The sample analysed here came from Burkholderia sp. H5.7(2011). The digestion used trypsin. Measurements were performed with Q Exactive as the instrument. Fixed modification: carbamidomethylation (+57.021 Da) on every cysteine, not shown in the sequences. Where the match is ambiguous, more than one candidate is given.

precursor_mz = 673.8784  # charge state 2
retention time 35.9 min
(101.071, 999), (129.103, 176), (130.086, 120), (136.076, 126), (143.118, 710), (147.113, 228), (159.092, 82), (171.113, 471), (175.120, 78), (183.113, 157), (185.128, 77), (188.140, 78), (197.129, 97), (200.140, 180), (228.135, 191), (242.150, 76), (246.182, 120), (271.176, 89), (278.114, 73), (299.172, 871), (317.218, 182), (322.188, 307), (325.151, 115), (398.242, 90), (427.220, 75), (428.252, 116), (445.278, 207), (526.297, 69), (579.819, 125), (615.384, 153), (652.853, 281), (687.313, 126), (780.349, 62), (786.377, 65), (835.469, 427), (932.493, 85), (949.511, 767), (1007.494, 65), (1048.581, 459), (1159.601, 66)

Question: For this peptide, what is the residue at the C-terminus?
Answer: Lysine, written K.

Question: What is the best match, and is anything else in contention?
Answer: GLQVNYGGIQAVK (0.99)

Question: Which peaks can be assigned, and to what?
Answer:
| m/z | ion |
|---|---|
| 101.071 | Q immonium |
| 129.103 | y1-H2O |
| 130.086 | y1-NH3 |
| 136.076 | Y immonium |
| 143.118 | a2 |
| 147.113 | y1 |
| 171.113 | b2 |
| 200.140 | internal QV-CO |
| 228.135 | internal QV |
| 242.150 | internal LQ |
| 246.182 | y2 |
| 271.176 | a3 |
| 278.114 | internal NY |
| 299.172 | b3 |
| 317.218 | y3 |
| 398.242 | b4 |
| 428.252 | y4-NH3 |
| 445.278 | y4 |
| 615.384 | y6 |
| 835.469 | y8 |
| 932.493 | y9-NH3 |
| 949.511 | y9 |
| 1048.581 | y10 |

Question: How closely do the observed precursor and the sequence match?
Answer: m/z calculated: 673.8750. Resulting error: +5.1 ppm.

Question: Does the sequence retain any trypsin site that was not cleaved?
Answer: No.

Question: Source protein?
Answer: ABC transporter ATP-binding protein (E3D37_45510, A0AAX2R9M0, Burkholderia cepacia), residues 10 to 22 (not unique: other genes encoding it, 10).

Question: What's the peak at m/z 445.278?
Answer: The ion observed at m/z 445.278 is y4. It represents the last 4 residues (QAVK), charge 1+.